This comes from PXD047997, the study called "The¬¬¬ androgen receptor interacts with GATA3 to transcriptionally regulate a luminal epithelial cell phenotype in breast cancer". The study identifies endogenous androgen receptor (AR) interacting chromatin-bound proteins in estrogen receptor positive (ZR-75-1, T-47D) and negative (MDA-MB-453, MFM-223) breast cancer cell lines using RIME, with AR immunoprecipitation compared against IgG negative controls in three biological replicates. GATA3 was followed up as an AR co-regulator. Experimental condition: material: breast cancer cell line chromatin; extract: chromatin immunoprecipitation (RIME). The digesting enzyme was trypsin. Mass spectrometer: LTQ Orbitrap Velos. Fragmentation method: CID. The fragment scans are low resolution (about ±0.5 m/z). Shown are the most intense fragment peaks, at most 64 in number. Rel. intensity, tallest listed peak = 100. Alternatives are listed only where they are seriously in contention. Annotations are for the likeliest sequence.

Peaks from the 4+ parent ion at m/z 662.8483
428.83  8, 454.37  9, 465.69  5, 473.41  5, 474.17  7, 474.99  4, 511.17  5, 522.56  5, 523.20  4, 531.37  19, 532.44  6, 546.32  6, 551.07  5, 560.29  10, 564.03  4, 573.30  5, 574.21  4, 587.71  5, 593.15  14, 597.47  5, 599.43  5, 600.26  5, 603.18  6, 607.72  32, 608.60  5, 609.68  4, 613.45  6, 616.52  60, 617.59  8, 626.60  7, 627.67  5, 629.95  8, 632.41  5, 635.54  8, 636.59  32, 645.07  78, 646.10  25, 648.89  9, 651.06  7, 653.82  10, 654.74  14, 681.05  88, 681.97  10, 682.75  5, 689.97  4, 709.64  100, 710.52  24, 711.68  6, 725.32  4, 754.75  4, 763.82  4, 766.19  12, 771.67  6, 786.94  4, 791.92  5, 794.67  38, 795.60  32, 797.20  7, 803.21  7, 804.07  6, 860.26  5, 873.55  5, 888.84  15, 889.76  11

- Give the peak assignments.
  y13²⁺ (681.05), y13³⁺ (454.37), y14²⁺ +G (709.64), y15²⁺ +L (766.19), y16²⁺ +G (794.67), y18²⁺ +GM (888.84), b9 (873.55), b11²⁺ +GM (531.37), b12²⁺ +G (560.29), b13²⁺ +L (616.52), b14²⁺ +G (645.07)

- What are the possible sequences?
  QLPHGLGGIGMGLGPGGQPIDANHLNK, very high, 99%